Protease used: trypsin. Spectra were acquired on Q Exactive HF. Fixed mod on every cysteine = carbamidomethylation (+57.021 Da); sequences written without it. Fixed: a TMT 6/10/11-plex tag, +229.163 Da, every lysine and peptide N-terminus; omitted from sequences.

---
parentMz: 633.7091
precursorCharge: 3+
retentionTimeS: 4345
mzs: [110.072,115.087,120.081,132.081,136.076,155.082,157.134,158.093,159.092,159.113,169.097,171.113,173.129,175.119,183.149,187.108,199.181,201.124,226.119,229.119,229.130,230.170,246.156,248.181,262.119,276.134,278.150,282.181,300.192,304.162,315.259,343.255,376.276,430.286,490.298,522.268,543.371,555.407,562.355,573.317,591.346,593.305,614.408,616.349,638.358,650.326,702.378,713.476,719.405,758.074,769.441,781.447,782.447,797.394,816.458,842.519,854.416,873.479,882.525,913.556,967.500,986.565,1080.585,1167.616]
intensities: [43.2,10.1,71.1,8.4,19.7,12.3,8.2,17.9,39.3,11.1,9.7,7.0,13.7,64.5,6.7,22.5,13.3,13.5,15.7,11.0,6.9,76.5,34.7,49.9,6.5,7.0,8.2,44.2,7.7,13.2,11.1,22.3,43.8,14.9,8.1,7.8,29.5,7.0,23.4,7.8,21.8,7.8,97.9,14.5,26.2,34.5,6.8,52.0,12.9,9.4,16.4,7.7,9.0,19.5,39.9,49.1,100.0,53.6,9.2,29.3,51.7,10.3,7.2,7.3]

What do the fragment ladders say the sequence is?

The precursor's neutral mass is 1898.105 Da, given m/z 633.7091 and charge 3+.

In the y series, reading runs from the C-terminus and begins at water plus a proton (19.018):
y1 175.119: +156.101 = R
y 490.298: +315.179 = a gap, left open
y 591.346: +101.048 = T
y 719.405: +128.059 = Q
y 816.458: +97.053 = P
y 873.479: +57.021 = G
y 986.565: +113.086 = L/I
Between the last y ion and the whole peptide (MH+): 912.55 = a gap, left open

The b ions, taken from the N-terminus, build up from a proton (1.007):
b1 343.255: +342.248 = L/I with the terminal +229.16
b2 430.286: +87.031 = S
b3 543.371: +113.085 = L/I
b4 614.408: +71.037 = A
b5 713.476: +99.068 = V
b6 842.519: +129.043 = E
b7 913.556: +71.037 = A

Partial sequence: LSLAVEALGPQT<315.179>R. Read L as L or I.

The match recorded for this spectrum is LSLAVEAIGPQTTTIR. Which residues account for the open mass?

315.179: TTI, 315.179 by calculation
Total: 1898.104 Da calculated, 1898.105 Da from the precursor.

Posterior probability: 0.99
Ion assignments:
- y1-NH3, 158.09
- y1, 175.12
- whole tag, 230.17
- a1, 315.26
- b1, 343.26
- b2, 430.29
- y4, 490.30
- b3, 543.37
- y5, 591.35
- b4, 614.41
- y6-NH3, 702.38
- b5, 713.48
- y6, 719.41
- y7, 816.46
- b6, 842.52
- y8, 873.48
- b7, 913.56
- y9, 986.57